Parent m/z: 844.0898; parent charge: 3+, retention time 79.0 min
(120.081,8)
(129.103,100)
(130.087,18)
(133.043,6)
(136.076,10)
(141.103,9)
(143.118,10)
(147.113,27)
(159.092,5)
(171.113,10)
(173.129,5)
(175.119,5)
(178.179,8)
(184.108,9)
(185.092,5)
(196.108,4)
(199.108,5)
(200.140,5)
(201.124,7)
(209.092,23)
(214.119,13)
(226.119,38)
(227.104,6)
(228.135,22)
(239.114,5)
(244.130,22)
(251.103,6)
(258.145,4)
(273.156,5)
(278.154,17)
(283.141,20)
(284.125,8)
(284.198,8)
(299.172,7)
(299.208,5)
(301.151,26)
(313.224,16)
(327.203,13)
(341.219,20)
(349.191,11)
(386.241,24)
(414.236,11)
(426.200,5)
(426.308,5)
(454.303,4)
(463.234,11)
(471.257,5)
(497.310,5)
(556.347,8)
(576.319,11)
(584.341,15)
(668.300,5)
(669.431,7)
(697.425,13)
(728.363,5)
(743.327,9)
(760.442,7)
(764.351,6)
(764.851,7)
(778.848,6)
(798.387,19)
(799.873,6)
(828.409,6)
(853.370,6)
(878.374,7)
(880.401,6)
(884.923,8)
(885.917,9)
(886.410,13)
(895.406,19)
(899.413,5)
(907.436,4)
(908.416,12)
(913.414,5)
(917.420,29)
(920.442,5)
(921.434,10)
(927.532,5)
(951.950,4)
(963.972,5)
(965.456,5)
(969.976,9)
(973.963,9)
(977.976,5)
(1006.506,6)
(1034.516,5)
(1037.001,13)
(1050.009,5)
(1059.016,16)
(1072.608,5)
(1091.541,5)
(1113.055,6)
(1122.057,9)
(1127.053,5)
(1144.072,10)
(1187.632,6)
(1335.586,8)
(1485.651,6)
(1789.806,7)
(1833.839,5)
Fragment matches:
mz,ion
129.10,y1-H2O
130.09,y1-NH3
143.12,int(GI-CO)
147.11,y1
171.11,int(GI)
173.13,int(TV-CO)
185.09,int(SP)
199.11,b4-NH3^2
200.14,int(LN-CO)
201.12,int(TV)
214.12,int(VN)
226.12,b2-H2O
227.10,b2-NH3
228.14,int(LN)
244.13,b2
273.16,a3
278.15,y2
283.14,b3-H2O
284.13,b3-NH3
284.20,int(IGL)
299.17,int(LNA)
299.21,int(KGI)
301.15,b3
341.22,int(ILN)
349.19,y3
386.24,a4
414.24,b4
463.23,y4
471.26,b5
556.35,a6
576.32,y5
584.34,b6
668.30,y12^2
669.43,a7
697.43,b7
760.44,y7
885.92,b17^2
895.41,y8-H2O
908.42,y17-H2O^2
913.41,y8
917.42,y17^2
921.43,b18^2
965.46,y18-NH3^2
973.96,y18^2
977.98,b19^2
1034.52,b20^2
1050.01,y20-H2O^2
1059.02,y20^2
1091.54,b21^2
1127.05,b22^2
1144.07,y22^2
1335.59,y12
1833.84,y17
First choice: DKGIGLIPTVNSPGHMDAILNAMK and a calcium ion in place of two protons (+37.947 Da), position not fixed by the fragments
Confidence in the match: fairly high
Other contenders: none
Neutral mass: 2529.248 Da

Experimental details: The protease here was trypsin. The mass spectrometer used was Orbitrap Fusion Lumos, with HCD as the fragmentation method.